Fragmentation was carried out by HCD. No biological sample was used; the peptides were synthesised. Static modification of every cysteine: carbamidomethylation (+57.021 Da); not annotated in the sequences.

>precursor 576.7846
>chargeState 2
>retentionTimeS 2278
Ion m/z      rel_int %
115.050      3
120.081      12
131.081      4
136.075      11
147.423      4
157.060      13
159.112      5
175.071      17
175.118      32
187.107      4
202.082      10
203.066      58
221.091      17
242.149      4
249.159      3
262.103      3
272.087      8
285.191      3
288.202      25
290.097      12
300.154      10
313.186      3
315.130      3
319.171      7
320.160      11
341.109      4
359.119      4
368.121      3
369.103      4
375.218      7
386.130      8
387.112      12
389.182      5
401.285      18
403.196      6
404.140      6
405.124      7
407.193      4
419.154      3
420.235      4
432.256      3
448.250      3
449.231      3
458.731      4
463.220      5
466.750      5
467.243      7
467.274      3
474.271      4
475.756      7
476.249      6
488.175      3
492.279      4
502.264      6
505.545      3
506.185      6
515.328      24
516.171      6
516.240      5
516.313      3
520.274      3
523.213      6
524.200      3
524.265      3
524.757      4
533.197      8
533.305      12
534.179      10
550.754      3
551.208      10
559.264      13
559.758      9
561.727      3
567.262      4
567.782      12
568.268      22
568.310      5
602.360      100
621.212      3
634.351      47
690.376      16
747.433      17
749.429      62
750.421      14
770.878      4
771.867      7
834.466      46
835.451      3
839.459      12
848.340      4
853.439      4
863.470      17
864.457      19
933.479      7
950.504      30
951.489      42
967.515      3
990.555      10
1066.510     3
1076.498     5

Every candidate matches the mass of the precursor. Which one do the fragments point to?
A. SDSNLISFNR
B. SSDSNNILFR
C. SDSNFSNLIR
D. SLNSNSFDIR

(C)

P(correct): 0.99
Labelled peaks: 120.08 is F immonium; 175.07 is a2; 175.12 is y1; 202.08 is int(SN); 203.07 is b2; 262.10 is a3; 272.09 is b3-H2O; 288.20 is y2; 290.10 is b3; 375.22 is y6++; 386.13 is b4-H2O; 387.11 is b4-NH3; 401.29 is y3; 404.14 is b4; 466.75 is y8-H2O++; 467.24 is y8-NH3++; 475.76 is y8++; 515.33 is y4; 523.21 is a5; 524.27 is y9-H2O++; 524.76 is y9-NH3++; 533.20 is b5-H2O; 534.18 is b5-NH3; 551.21 is b5; 567.78 is p-H2O++; 568.27 is p-NH3++; 602.36 is y5; 621.21 is b6-NH3; 749.43 is y6; 848.34 is b8-NH3; 863.47 is y7; 933.48 is y8-NH3; 950.50 is y8